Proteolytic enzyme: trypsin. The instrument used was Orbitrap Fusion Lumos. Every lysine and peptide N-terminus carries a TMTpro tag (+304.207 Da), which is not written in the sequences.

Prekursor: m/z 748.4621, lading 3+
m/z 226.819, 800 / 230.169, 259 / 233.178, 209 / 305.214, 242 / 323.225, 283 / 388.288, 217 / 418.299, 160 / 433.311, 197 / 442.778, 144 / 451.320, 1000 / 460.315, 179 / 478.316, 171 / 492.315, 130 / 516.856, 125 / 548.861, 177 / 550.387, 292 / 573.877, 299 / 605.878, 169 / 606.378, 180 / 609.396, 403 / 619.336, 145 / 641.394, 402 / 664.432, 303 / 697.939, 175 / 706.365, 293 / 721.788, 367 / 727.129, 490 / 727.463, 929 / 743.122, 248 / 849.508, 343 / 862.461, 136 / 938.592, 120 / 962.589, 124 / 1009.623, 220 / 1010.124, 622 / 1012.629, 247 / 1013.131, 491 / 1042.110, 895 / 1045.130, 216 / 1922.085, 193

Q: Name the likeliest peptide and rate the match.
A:
#1 KM[Oxidation]VINALNANVK, probability 99%

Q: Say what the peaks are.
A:
  305.214 intact tag
  433.311 y1-H2O+
  442.778 b2++
  451.320 y1+
  492.315 b3++
  548.861 b4++
  550.387 y2+
  605.878 b5++
  606.378 b5++ iso1
  641.394 b6++
  664.432 y3+
  697.939 b7++
  727.129 precursor-CH4SO+++
  727.463 precursor-CH4SO+++ iso1
  849.508 y5+
  962.589 y6+

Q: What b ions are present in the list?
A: b2, b3, b4, b5, b6 and b7.

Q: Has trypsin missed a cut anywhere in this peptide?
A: 1 skipped, after K1.

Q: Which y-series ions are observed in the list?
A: y1, y2, y3, y5 and y6.

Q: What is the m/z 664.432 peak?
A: Ion y3+ is the peak at m/z 664.432: the last 3 residues (NVK), charge 1+.